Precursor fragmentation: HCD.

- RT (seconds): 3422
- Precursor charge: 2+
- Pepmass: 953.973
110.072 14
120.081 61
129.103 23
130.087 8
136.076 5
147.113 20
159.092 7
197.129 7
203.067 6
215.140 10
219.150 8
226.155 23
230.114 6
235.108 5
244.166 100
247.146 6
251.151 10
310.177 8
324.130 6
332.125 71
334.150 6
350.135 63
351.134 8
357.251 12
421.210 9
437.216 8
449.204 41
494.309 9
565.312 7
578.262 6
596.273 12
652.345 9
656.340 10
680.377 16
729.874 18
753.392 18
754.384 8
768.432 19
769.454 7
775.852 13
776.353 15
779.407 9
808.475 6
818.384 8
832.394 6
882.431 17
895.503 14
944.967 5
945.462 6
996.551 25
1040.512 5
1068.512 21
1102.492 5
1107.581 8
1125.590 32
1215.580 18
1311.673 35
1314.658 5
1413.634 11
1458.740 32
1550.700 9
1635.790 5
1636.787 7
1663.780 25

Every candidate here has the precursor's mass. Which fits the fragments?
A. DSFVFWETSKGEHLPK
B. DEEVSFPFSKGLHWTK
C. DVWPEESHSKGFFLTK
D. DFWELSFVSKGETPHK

Candidate A.

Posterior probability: 99%
Explained peaks:
y1	147.113
y2	244.166
y3	357.251
y4	494.309
y6	680.377
y7	808.475
y8	895.503
y9	996.551
y10	1125.590
y11	1311.673
y11(2+)	656.340
y12	1458.740
y12(2+)	729.874
y13(2+)	779.407
b2	203.067
b3	350.135
b4	449.204
b5	596.273
b12	1413.634
b13	1550.700
b13(2+)	775.852
b14	1663.780
b14(2+)	832.394
y1-H2O	129.103
y1-NH3	130.087
y2-H2O	226.155
y10-H2O	1107.581
b3-H2O	332.125
b5-H2O	578.262
a4	421.210
a14	1635.790
precursor-H2O(2+)	944.967
precursor-NH3(2+)	945.462
int(FV-CO)	219.150
int(SF)	235.108
int(FV)	247.146
int(HL)	251.151
int(GEH)	324.130
int(GEHL)	437.216
imm(H)	110.072
imm(F)	120.081
imm(W)	159.092
b13(2+) iso1	776.353
a14 iso1	1636.787